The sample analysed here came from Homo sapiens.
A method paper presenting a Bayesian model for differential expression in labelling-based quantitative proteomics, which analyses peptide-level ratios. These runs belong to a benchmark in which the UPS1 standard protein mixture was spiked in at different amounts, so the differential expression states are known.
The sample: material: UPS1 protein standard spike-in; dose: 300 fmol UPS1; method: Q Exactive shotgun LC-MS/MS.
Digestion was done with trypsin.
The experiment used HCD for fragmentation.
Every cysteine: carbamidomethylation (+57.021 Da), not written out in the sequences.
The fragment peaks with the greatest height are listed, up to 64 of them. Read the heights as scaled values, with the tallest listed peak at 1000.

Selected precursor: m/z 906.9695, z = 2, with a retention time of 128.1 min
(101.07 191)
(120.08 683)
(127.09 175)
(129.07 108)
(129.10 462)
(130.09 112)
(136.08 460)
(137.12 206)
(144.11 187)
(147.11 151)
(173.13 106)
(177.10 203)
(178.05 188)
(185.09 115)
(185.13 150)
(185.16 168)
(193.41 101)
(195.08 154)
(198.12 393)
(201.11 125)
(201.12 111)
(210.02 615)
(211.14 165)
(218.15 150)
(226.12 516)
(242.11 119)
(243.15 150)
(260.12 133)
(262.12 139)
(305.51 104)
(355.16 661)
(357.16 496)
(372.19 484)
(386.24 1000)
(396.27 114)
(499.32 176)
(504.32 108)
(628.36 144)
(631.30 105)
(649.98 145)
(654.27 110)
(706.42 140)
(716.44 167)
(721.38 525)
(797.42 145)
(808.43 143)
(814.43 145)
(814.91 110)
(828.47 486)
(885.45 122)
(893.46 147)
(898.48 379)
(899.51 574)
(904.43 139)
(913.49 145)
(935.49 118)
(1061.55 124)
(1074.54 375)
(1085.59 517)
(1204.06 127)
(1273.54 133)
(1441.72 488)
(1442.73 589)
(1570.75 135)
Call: [Carbamyl]-KAEPMQWASLELPAAK
Estimated probability: 0.60
Other contenders: K[Carbamyl]AEPMQWASLELPAAK (prob. 0.40)
Source protein: Cysteine and histidine-rich domain-containing protein 1 (CHORDC1, Q9UHD1)
Location: 306-321
Species: Homo sapiens
Fragment annotation, assuming the first:
101.07 immonium Q
129.10 y1-H2O
130.09 y1-NH3
144.11 a1
147.11 y1
201.12 y2-NH3
218.15 y2
226.12 b2-NH3
243.15 b2
355.16 b3-NH3
357.16 int PMQ
372.19 b3
386.24 y4
499.32 y5
628.36 y6
721.38 y13++
828.47 y8
899.51 y9
1085.59 y10
1441.72 y13
1442.73 y13 iso1